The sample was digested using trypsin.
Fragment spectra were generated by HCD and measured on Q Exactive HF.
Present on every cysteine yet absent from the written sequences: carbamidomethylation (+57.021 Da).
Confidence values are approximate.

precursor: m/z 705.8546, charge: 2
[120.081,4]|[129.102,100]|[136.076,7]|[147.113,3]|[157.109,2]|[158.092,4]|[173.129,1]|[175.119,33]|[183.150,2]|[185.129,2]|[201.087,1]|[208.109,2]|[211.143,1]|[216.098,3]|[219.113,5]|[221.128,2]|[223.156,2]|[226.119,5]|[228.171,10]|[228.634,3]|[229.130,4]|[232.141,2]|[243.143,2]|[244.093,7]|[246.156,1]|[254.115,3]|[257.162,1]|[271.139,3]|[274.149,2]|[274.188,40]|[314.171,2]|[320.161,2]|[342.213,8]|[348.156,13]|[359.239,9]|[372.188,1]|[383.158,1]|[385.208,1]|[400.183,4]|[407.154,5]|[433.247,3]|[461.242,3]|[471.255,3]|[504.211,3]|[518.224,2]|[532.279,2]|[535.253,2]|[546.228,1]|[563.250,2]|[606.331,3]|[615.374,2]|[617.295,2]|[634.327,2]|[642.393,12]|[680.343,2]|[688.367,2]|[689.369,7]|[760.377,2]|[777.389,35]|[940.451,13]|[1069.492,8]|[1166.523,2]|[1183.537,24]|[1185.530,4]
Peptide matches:
1) VKNEYPQYDVR [99%]
Elemental formula: C63H95N17O20 | Monoisotopic mass: 1409.6939 Da | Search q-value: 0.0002 | Residues the ladder does not order: V1-K2, P6-D9
Ions assigned:
[120.081,4] ?|[129.102,100] ?|[136.076,7] Y immonium|[147.113,3] ?|[157.109,2] y1-H2O|[158.092,4] y1-NH3|[173.129,1] ?|[175.119,33] y1|[183.150,2] ?|[185.129,2] ?|[201.087,1] ?|[208.109,2] ?|[211.143,1] b2-NH3|[216.098,3] NE-CO internal|[219.113,5] ?|[221.128,2] ?|[223.156,2] ?|[226.119,5] PQ internal|[228.171,10] b2|[228.634,3] ?|[229.130,4] ?|[232.141,2] ?|[243.143,2] KN internal|[244.093,7] NE internal|[246.156,1] ?|[254.115,3] ?|[257.162,1] y2-NH3|[271.139,3] ?|[274.149,2] ?|[274.188,40] y2|[314.171,2] ?|[320.161,2] ?|[342.213,8] b3|[348.156,13] ?|[359.239,9] ?|[372.188,1] y3-NH3|[383.158,1] ?|[385.208,1] ?|[400.183,4] ?|[407.154,5] NEY internal|[433.247,3] ?|[461.242,3] ?|[471.255,3] b4|[504.211,3] NEYP internal|[518.224,2] EYPQ internal|[532.279,2] ?|[535.253,2] y8^2|[546.228,1] ?|[563.250,2] ?|[606.331,3] ?|[615.374,2] ?|[617.295,2] b5-NH3|[634.327,2] ?|[642.393,12] ?|[680.343,2] ?|[688.367,2] ?|[689.369,7] ?|[760.377,2] ?|[777.389,35] y6|[940.451,13] y7|[1069.492,8] y8|[1166.523,2] ?|[1183.537,24] y9|[1185.530,4] ?